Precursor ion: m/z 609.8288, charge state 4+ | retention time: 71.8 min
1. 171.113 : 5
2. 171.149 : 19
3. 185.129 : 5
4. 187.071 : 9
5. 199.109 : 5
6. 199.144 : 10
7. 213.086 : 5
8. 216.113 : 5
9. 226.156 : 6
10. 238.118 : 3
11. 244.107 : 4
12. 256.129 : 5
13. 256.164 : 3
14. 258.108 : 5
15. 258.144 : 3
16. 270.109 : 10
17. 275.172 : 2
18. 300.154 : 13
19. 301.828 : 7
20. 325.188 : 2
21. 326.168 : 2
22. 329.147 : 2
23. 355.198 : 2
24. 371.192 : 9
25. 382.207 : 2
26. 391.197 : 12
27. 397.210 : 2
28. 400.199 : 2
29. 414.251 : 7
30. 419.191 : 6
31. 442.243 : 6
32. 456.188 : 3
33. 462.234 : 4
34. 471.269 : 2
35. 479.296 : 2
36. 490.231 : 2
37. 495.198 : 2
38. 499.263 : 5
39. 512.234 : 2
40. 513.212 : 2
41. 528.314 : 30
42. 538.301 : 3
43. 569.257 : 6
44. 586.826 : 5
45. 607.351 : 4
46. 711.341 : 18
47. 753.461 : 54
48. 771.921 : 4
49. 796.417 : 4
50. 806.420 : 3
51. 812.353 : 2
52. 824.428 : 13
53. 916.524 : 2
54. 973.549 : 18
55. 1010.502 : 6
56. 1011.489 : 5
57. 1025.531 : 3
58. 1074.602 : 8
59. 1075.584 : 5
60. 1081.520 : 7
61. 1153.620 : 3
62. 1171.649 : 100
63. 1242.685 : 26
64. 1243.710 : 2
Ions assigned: 171.113 internal-PT-CO, 171.149 a2, 185.129 internal-IA, 187.071 internal-AD, 199.109 internal-PT, 199.144 b2, 213.086 internal-PD, 216.113 internal-GW-CO, 226.156 internal-PK, 238.118 internal-PTG-H2O, 244.107 internal-GW, 256.129 internal-PTG, 256.164 b3, 258.108 internal-ADA, 258.144 y2-NH3, 270.109 internal-GPD, 275.172 y2, 300.154 internal-DIA, 325.188 y9^3, 326.168 internal-PDI, 371.192 internal-IADA, 382.207 internal-PGVQ, 397.210 internal-PDIA, 400.199 internal-VGWG, 414.251 a4, 419.191 internal-PTGY, 442.243 b4, 456.188 internal-WGPD, 471.269 a5, 479.296 internal-PKPGV, 499.263 b5, 512.234 internal-PDIAD, 528.314 y5, 538.301 y16^3, 711.341 b7, 753.461 y7, 806.420 b8-H2O, 824.428 b8, 916.524 y8, 973.549 y9, 1010.502 b10, 1074.602 y10, 1081.520 b11, 1153.620 y11-H2O, 1171.649 y11, 1242.685 y12
Leading candidate: VVGWGPDIADALAPTGYPKPGVQK
ID confidence: 99%
Competing matches: -
Bonds covered: 16 of 23
Source protein: Uncharacterized protein (SMACR_01267, A0A8S9A063)
Residues whose order the peaks leave open: P6-D7, A9-D10, P18-K19, P20-V22, Q23-K24

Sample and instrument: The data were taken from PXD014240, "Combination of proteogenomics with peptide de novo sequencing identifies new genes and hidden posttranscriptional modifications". Sample source (organism): Sordaria macrospora. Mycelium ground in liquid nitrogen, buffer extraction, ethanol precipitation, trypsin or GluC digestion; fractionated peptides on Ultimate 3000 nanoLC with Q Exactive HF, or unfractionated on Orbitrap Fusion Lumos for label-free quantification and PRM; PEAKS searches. Conditions of this sample: strain: R19027 (wild type); genotype: wild type; genome: PRJNA391581; material: mycelium; time: 7 days; medium: BMM liquid medium; method: trypsin digestion, pH 8. The digesting enzyme was trypsin.